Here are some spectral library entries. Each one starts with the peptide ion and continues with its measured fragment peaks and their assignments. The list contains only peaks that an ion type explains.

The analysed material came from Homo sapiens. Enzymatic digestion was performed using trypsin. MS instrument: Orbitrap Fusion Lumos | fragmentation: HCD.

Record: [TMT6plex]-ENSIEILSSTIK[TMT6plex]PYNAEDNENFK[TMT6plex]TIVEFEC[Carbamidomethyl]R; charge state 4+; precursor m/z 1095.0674
175.118 / 12 "y1" | 230.170 / 43 "tag ion" | 331.219 / 6 "a1" | 335.150 / 32 "y2" |
359.213 / 12 "b1" | 473.254 / 6 "b2" | 560.291 / 10 "b3" | 611.259 / 21 "y4" |
673.370 / 13 "b4" | 705.888 / 7 "y9^2+" | 779.411 / 7 "y10^2+" | 802.416 / 45 "b5" |
836.435 / 14 "y11^2+" | 839.373 / 11 "y6" | 887.521 / 100 "b12^2+" | 915.500 / 31 "b6" |
949.483 / 9 "y13-NH3^2+" | 952.447 / 10 "y7" | 957.984 / 41 "y13^2+" | 987.827 / 13 "y20^3+" |
1015.498 / 15 "y14^2+" | 1028.582 / 15 "b7" | 1053.499 / 16 "y8" | 1059.209 / 8 "y22^3+" |
1074.594 / 7 "b15^2+" | 1090.555 / 12 "parent-H2O^4+" | 1090.808 / 43 "parent-NH3^4+" | 1091.065 / 63 "parent-NH3^4+ 13C" |
1108.926 / 10 "b23^3+" | 1192.608 / 7 "y26^3+" | 1232.154 / 16 "b18^2+" | 1294.095 / 13 "y19-NH3^2+" |
1302.616 / 63 "y19^2+" | 1401.702 / 9 "b30^3+"
Posterior probability: 0.99

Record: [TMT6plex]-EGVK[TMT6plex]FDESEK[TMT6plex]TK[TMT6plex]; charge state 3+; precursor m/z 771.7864
230.169 / 100 "tag ion" | 359.212 / 15 "b1" | 376.272 / 24 "y1" | 417.795 / 14 "y3^2+" |
525.833 / 24 "y5^2+" | 567.828 / 34 "b6^2+" | 590.351 / 44 "y6^2+" | 632.351 / 14 "b7^2+" |
652.387 / 24 "y11^3+" | 765.788 / 27 "parent-H2O^3+" | 834.576 / 14 "y3" | 900.016 / 19 "y9^2+" |
978.070 / 34 "y11^2+" | 1050.661 / 12 "y5" | 1134.657 / 31 "b6" | 1179.704 / 16 "y6" |
1350.757 / 12 "b8"
Posterior probability: 0.99